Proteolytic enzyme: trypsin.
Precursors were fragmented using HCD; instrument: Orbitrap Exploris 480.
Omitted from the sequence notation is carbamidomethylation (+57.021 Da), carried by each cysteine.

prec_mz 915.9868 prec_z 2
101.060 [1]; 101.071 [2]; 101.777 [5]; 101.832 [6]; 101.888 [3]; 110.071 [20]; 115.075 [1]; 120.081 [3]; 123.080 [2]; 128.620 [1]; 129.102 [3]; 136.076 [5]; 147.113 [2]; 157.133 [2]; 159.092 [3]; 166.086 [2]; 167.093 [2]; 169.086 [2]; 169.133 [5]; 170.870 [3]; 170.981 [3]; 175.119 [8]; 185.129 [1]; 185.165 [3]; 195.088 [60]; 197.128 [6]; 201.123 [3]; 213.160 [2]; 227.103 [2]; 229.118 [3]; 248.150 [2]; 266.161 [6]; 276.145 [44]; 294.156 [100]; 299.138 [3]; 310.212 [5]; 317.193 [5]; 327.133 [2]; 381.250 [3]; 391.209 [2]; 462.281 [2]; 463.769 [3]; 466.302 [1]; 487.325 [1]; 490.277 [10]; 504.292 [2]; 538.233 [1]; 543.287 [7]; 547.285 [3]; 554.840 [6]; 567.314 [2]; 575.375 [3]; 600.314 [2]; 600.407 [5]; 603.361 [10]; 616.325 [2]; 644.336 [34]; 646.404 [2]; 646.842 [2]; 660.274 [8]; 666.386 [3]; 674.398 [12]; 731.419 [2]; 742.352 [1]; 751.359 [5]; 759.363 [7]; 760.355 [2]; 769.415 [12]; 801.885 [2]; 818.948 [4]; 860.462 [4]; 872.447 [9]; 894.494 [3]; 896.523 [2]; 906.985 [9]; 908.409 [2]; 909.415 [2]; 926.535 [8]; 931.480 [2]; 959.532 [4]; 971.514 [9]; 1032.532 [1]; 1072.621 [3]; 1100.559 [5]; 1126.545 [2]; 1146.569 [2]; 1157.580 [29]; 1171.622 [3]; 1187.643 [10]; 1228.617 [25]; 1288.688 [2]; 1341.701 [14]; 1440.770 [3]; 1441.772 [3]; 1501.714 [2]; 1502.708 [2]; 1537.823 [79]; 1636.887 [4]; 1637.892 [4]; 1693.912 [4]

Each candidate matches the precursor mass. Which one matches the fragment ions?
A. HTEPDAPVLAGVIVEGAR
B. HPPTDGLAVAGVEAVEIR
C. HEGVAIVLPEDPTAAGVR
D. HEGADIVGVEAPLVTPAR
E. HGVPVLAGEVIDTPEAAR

E
For the b and y ions, the match counts are 2 for A, 2 for B, 2 for C, 2 for D and 29 for E.

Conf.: 0.99
Annotated peaks:
| m/z | ion |
|---|---|
| 110.071 | imm H |
| 157.133 | internal-LA-CO |
| 167.093 | a2 |
| 169.133 | internal-VP-CO |
| 175.119 | y1 |
| 185.129 | internal-LA |
| 185.165 | internal-VL-CO |
| 195.088 | b2 |
| 197.128 | internal-VP |
| 201.123 | internal-EV-CO |
| 213.160 | internal-VL |
| 227.103 | internal-PE |
| 229.118 | internal-EV |
| 266.161 | a3 |
| 276.145 | b3-H2O |
| 294.156 | b3 |
| 310.212 | internal-PVL |
| 317.193 | y3 |
| 381.250 | internal-PVLA |
| 391.209 | b4 |
| 462.281 | a5 |
| 490.277 | b5 |
| 543.287 | y5 |
| 567.314 | internal-PVLAGE |
| 603.361 | b6 |
| 644.336 | y6 |
| 646.404 | a7 |
| 674.398 | b7 |
| 731.419 | b8 |
| 759.363 | y7 |
| 769.415 | y15++ |
| 818.948 | y16++ |
| 860.462 | b9 |
| 872.447 | y8 |
| 906.985 | precursor-H2O++ |
| 959.532 | b10 |
| 971.514 | y9 |
| 1072.621 | b11 |
| 1100.559 | y10 |
| 1157.580 | y11 |
| 1187.643 | b12 |
| 1228.617 | y12 |
| 1288.688 | b13 |
| 1341.701 | y13 |
| 1440.770 | y14 |
| 1441.772 | y14 iso1 |
| 1537.823 | y15 |
| 1636.887 | y16 |
| 1637.892 | y16 iso1 |
| 1693.912 | y17 |